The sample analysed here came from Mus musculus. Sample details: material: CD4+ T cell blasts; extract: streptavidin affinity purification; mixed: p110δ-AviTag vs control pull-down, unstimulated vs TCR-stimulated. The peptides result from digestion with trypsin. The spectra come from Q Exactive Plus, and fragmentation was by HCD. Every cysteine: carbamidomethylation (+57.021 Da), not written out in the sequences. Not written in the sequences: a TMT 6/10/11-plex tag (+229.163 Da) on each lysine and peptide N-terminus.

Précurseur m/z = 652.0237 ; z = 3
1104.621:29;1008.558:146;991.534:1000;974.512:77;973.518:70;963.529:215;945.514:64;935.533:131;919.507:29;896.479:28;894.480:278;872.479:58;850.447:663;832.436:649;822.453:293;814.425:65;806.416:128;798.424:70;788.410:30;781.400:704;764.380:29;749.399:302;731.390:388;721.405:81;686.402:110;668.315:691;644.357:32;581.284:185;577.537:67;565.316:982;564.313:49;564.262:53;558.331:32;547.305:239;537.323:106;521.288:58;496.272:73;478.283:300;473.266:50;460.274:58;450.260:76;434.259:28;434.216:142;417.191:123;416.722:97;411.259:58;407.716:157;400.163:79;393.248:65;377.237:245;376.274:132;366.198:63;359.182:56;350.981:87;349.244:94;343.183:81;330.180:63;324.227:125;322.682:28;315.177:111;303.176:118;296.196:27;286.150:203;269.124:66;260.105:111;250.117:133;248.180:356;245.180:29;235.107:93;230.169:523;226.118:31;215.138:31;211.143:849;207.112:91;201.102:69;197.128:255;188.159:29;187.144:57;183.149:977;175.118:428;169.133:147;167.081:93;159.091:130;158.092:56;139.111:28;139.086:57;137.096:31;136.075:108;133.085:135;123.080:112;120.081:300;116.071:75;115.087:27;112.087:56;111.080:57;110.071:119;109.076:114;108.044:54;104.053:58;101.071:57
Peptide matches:
1. FTSPSTLPLISFMQR (99%)
Modified residues: only the fixed ones | Calculated monoisotopic mass: 1953.0597 Da | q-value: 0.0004 | From protein: Nucleolar complex protein 2 homolog (Noc2l, Q9WV70) | Residues: 347-361 | Taxon: Mus musculus | Residues the ladder does not order: P4-S5
Explained peaks: immonium Q at 101.071, immonium M at 104.053, immonium R-NH3 at 112.087, immonium F at 120.081, y1-NH3 at 158.092, y1 at 175.118, LP-CO internal at 183.149, TL-CO internal at 187.144, TL-H2O internal at 197.128, SF-CO internal at 207.112, LP internal at 211.143, TL internal at 215.138, tag ion at 230.169, SF internal at 235.107, MQ internal at 260.105, y2-NH3 at 286.150, y2 at 303.176, LPL internal at 324.227, a1 at 349.244, b1 at 377.237, PLIS internal at 411.259, y3-NH3 at 417.191, y3 at 434.216, b2-H2O at 460.274, b2 at 478.283, y8++ at 496.272, a3 at 537.323, b3-H2O at 547.305, y4-NH3 at 564.262, b3 at 565.316, y4 at 581.284, b4-H2O at 644.357, y5 at 668.315, a5 at 721.405, b5-H2O at 731.390, b5 at 749.399, y6-NH3 at 764.380, y6 at 781.400, a6 at 822.453, b6-H2O at 832.436, b6 at 850.447, y7 at 894.480, a7 at 935.533, b7-H2O at 945.514, b7 at 963.529, y8-H2O at 973.518, y8-NH3 at 974.512, y8 at 991.534, y9 at 1104.621